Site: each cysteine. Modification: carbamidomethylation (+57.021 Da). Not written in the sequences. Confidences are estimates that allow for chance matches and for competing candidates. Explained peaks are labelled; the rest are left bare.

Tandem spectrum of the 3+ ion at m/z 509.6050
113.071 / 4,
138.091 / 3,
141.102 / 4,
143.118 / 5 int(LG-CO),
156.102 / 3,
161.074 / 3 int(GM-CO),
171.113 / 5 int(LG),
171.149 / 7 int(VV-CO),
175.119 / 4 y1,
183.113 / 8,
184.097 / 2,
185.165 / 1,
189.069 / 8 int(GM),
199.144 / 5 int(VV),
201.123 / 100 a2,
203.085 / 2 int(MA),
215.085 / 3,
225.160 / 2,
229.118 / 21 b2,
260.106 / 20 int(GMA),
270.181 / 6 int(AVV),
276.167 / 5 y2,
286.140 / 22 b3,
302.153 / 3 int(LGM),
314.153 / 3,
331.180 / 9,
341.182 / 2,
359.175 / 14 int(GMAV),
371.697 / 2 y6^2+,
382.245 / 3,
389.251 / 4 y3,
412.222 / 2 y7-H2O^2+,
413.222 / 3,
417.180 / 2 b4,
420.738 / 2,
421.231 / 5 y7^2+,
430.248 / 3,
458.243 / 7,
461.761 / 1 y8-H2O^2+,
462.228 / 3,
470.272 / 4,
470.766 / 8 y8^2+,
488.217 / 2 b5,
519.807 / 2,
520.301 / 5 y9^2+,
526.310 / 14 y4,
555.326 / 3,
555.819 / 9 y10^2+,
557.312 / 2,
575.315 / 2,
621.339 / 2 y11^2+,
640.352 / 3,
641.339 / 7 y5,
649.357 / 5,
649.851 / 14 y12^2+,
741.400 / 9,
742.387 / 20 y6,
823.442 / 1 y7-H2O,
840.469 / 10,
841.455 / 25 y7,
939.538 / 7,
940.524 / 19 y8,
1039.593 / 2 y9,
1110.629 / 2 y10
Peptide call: DLGMAVVVTN(+0.98)HITR, near certain, 99%
Mods: deamidation on N10 | Calculated monoisotopic mass: 1525.7923 Da | From protein: DNA repair protein RAD51 homolog 4 (RAD51D, O75771) | Protein's organism: Homo sapiens | Measured neutral mass: 1525.793 Da

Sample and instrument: This one is from Homo sapiens. Digestion was done with trypsin. Note that fragmentation was by HCD.